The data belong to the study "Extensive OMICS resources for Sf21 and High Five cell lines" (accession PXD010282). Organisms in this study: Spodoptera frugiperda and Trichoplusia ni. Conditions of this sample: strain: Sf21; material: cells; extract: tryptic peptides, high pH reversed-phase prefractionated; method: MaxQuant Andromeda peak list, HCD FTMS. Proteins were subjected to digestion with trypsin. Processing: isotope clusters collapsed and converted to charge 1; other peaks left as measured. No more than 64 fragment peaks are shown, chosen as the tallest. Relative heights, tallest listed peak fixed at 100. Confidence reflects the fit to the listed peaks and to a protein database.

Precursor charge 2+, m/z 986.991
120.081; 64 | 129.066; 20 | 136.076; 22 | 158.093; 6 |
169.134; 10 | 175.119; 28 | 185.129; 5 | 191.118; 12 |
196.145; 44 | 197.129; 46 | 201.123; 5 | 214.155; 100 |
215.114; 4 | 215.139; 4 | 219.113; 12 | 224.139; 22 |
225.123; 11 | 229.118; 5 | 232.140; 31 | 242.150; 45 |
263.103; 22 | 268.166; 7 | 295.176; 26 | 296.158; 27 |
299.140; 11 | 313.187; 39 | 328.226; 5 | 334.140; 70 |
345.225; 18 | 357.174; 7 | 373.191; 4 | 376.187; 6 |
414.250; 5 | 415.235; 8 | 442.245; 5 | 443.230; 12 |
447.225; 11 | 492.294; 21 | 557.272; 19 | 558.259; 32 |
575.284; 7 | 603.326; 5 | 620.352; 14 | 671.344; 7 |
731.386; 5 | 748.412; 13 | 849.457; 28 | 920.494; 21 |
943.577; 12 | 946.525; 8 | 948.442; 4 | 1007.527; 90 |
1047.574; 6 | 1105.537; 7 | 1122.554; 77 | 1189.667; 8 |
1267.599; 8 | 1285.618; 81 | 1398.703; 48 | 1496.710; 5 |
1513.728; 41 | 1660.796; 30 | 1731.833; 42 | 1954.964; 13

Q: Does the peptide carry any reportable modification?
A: None.

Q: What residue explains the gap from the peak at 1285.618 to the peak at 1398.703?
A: The peaks are 113.085 apart, matching leucine or isoleucine (L/I) with residue mass 113.084.

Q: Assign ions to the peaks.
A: 175.119 is y(1)+ +R | 232.140 is y(2)+ +G | 345.225 is y(3)+ +L | 492.294 is y(4)+ +F | 620.352 is y(5)+ +Q | 748.412 is y(6)+ +Q | 849.457 is y(7)+ +T | 920.494 is y(8)+ +A | 1007.527 is y(9)+ +S | 1122.554 is y(10)+ +D | 1285.618 is y(11)+ +Y | 1398.703 is y(12)+ +L | 1513.728 is y(13)+ +D | 1660.796 is y(14)+ +F | 1731.833 is y(15)+ +A | 242.150 is b(2)+ +QI | 313.187 is b(3)+ +A | 575.284 is b(5)+ +FD | 158.093 is y(1)-NH3+ | 215.114 is y(2)-NH3+ | 603.326 is y(5)-NH3+ | 731.386 is y(6)-NH3+ | 1105.537 is y(10)-NH3+ | 1267.599 is y(11)-H2O+ | 1496.710 is y(13)-NH3+ | 224.139 is b(2)-H2O+ | 225.123 is b(2)-NH3+ | 295.176 is b(3)-H2O+ | 296.158 is b(3)-NH3+ | 442.245 is b(4)-H2O+ | 443.230 is b(4)-NH3+ | 557.272 is b(5)-H2O+ | 558.259 is b(5)-NH3+ | 671.344 is b(6)-NH3+ | 948.442 is b(8)-H2O+ | 214.155 is a(2)+ | 185.129 is internal IA | 191.118 is internal AF-CO | 201.123 is internal DL-CO | 219.113 is internal AF | 229.118 is internal DL | 263.103 is internal FD | 334.140 is internal AFD | 376.187 is internal FDL | 447.225 is internal IAFD | 120.081 is imm F | 136.076 is imm Y

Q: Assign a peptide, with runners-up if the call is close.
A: QIAFDLYDSATQQFLGR
Estimated confidence: confident, 99%

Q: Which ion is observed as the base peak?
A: That's a(2)+ at m/z 214.155, in other words the first 2 residues (QI), charge 1+, minus CO.

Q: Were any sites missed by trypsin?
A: There are none.